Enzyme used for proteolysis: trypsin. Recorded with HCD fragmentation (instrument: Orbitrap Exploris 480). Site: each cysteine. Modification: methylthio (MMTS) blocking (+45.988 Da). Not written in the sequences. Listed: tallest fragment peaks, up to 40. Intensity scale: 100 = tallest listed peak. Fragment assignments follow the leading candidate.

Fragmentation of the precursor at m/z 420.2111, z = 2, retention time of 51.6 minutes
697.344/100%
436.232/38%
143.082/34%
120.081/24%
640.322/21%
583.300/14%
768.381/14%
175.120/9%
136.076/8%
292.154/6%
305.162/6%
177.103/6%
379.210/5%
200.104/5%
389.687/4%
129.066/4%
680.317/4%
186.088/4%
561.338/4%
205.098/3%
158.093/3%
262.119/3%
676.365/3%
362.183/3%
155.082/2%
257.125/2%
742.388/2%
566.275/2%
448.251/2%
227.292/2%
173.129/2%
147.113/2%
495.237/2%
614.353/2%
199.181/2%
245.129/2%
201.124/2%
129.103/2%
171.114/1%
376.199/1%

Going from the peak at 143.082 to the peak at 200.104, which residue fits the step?
Between the peaks lies a gap of 57.022, matching glycine (G), for which the residue mass is 57.021.

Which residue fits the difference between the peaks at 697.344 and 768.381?
The match is alanine (A): gap 71.037, residue mass 71.037.

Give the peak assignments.
y1 = 175.120 | y3 = 379.210 | y4 = 436.232 | y5 = 583.300 | y5^2+ = 292.154 | y6 = 640.322 | y7 = 697.344 | y8 = 768.381 | b2 = 143.082 | b3 = 200.104 | b4 = 257.125 | y1-17 = 158.093 | y2-17 = 305.162 | y3-17 = 362.183 | y5-17 = 566.275 | y7-17 = 680.317 | int(AG) = 129.066 | int(GF-28) = 177.103 | int(AGG) = 186.088 | int(GF) = 205.098 | int(GGF) = 262.119 | imm(F) = 120.081

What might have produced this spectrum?
AAGGFGGFR (0.99)